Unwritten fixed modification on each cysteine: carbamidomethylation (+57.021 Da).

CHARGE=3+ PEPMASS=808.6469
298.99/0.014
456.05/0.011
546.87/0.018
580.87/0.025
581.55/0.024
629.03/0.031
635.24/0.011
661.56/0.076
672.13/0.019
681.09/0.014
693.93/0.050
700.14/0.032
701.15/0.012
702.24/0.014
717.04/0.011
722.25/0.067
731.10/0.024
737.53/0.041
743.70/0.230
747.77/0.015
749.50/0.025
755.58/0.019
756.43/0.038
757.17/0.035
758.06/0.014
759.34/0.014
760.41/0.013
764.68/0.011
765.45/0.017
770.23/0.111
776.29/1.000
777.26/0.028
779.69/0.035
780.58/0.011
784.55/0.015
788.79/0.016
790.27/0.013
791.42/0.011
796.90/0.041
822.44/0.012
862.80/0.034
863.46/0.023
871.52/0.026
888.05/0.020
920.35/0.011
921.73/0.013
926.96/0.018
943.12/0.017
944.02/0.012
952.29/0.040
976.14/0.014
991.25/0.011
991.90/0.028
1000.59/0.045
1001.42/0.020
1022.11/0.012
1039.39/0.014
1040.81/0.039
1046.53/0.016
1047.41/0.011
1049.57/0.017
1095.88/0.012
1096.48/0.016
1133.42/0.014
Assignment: YYEEDS(ph)DS(ph)DKEWMAALRR [firm, 99%]
Modifications: phosphorylation on S6 and phosphorylation on S8 | Elemental formula: C97H144N26O41P2S | Calculated monoisotopic mass: 2422.9178 Da | Precursor error: +0.4 ppm | Intensity explained: 46% | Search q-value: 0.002 | Source protein: E3 ubiquitin-protein ligase Praja-1 (Pja1, O55176) | Residues: 312-329
Labelled peaks: 580.87 y9++, 770.23 y12-H2O++, 776.29 p-H3PO4+++, 779.69 y12++, 862.80 y13++, 1000.59 y16-H3PO4++

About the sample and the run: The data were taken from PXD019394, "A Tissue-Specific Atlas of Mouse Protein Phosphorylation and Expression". Species: Mus musculus. Proteins were digested with trypsin. The fragmentation method was CID, and the measurements were made on LTQ Orbitrap. MS2 resolution: low (0.5 m/z tolerance).